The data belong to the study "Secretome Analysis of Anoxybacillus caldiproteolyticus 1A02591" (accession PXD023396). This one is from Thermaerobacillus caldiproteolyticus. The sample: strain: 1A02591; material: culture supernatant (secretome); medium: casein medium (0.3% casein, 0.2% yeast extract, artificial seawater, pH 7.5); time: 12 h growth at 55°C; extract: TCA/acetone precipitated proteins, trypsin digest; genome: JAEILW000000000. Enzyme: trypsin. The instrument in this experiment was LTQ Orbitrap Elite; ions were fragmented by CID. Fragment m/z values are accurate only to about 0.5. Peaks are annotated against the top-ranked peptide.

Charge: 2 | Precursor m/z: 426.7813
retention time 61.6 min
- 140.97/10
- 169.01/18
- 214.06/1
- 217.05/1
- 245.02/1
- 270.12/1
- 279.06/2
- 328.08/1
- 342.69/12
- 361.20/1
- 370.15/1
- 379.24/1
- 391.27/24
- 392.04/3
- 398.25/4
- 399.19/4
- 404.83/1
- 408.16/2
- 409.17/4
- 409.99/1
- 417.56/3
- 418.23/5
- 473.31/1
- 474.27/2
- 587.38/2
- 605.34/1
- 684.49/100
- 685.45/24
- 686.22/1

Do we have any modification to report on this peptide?
No, none.

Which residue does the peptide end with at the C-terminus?
Lysine, K.

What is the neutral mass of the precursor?
851.548 Da, which is the difference m/z − 1.00728 multiplied by 2.

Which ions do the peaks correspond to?
a2 140.97
b2 169.01
y6²⁺ 342.69
b4 379.24
y7²⁺ 391.27
b6 605.34
y6 684.49
y6 13C 685.45

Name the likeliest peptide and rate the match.
APPLIITK
Assignment confidence: firm, 99%